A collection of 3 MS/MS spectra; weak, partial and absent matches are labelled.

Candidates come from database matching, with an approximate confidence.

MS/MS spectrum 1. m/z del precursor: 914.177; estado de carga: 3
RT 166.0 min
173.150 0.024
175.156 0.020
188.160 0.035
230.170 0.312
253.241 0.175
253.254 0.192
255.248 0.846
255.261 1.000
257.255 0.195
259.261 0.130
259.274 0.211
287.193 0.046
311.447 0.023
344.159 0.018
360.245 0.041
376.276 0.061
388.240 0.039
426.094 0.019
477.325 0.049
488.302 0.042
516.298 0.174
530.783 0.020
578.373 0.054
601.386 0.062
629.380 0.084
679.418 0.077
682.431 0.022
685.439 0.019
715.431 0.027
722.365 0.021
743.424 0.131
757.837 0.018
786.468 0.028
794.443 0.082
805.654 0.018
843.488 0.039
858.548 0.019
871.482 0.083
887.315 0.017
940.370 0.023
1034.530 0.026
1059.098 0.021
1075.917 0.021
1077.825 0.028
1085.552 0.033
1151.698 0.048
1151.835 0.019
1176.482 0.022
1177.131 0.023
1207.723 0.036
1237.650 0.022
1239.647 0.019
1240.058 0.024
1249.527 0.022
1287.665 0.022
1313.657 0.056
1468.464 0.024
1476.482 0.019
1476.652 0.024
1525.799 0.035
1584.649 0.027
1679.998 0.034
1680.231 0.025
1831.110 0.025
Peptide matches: {"(+229.16)-GTQLNQM(+15.99)MIDVLK(+229.16)DTTTK(+229.16)": "50%", "(+229.16)-GTQLNQMM(+15.99)IDVLK(+229.16)DTTTK(+229.16)": "45%"}
Positional isomers that this scan does not fully resolve.
Annotation (top candidate): intact tag at 230.170, b1 at 287.193, a2 at 360.245, y1 at 376.276, b2 at 388.240, y2 at 477.325, a3 at 488.302, b3 at 516.298, y3 at 578.373, a4 at 601.386, b4 at 629.380, y4 at 679.418, y8++ at 682.431, int DVLK(+229.16) at 685.439, a5 at 715.431, b5 at 743.424, y5 at 794.443, a6 at 843.488, b6 at 871.482, y6 at 1151.698, y16++ at 1177.131

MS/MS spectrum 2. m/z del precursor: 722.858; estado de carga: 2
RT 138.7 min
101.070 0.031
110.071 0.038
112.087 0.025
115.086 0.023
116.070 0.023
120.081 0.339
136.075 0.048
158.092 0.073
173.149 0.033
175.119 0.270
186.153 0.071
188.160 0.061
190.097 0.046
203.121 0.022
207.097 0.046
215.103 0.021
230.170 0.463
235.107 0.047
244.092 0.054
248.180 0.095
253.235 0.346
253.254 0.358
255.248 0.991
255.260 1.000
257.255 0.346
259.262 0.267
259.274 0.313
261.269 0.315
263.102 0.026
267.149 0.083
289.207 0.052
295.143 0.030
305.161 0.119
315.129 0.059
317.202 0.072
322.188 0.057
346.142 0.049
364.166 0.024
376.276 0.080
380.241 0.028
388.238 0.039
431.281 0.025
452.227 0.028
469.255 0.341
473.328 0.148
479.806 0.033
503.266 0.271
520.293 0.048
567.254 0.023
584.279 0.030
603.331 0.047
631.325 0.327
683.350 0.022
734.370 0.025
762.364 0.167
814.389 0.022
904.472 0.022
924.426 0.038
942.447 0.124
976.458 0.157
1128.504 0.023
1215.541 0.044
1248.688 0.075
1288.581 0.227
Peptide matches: {"(+229.16)-SADQMVDFFR": "99%"}
PTMs: a TMT 6/10/11-plex tag on the N-terminus | Elemental formula: C61[13C]4H98N15[15N]O19S | Theoretical neutral mass: 1443.7019 Da | Bonds covered: 9 of 9
Annotation: immonium Q at 101.070, immonium R-NH3 at 112.087, immonium F at 120.081, y1-NH3 at 158.092, y1 at 175.119, intact tag at 230.170, a1 at 289.207, y2-NH3 at 305.161, int ADQ at 315.129, b1 at 317.202, y2 at 322.188, int MVD at 346.142, b2 at 388.238, y3-NH3 at 452.227, y3 at 469.255, b3 at 503.266, y4-NH3 at 567.254, y4 at 584.279, a4 at 603.331, b4 at 631.325, y5 at 683.350, a5 at 734.370, b5 at 762.364, y6 at 814.389, y7 at 942.447, b7 at 976.458, y9 at 1128.504

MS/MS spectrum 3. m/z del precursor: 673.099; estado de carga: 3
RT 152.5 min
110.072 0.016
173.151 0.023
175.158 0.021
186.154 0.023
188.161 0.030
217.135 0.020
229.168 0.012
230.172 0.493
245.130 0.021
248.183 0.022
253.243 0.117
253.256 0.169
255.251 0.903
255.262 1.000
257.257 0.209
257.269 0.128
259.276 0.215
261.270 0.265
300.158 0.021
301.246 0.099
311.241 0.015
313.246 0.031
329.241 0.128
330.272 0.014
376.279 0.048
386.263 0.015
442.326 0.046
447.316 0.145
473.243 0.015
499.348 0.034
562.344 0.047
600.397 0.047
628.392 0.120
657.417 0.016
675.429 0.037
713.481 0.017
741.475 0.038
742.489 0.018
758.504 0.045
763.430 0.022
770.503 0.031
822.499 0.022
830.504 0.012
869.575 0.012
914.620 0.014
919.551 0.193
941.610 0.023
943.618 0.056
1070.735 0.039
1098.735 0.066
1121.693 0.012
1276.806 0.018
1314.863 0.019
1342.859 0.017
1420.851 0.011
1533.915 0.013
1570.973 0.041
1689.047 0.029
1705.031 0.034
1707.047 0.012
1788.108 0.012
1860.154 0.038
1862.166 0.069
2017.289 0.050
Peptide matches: {"(+229.16)-VLGELK(+229.16)PFLDAK(+229.16)": "99%"}
PTMs: a TMT 6/10/11-plex tag on the N-terminus, a TMT 6/10/11-plex tag on K6 and a TMT 6/10/11-plex tag on K12 | Elemental formula: C87[13C]12H164N17[15N]3O23 | Theoretical neutral mass: 2016.2592 Da | Bonds covered: 11 of 11
Annotation: intact tag at 230.172, int LGE at 300.158, a1 at 301.246, b1 at 329.241, y1 at 376.279, b2 at 442.326, y2 at 447.316, int PFLD at 473.243, b3 at 499.348, y3 at 562.344, a4 at 600.397, b4 at 628.392, y4-H2O at 657.417, y4 at 675.429, a5 at 713.481, b5 at 741.475, y5 at 822.499, y6 at 919.551, a6 at 1070.735, b6 at 1098.735, y7 at 1276.806, a8 at 1314.863, b8 at 1342.859, b10 at 1570.973, y11 at 1689.047, parent at 2017.289

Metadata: Source organism: Mytilus galloprovincialis. Proteins were proteolysed with trypsin. Data were collected on LTQ Orbitrap Elite.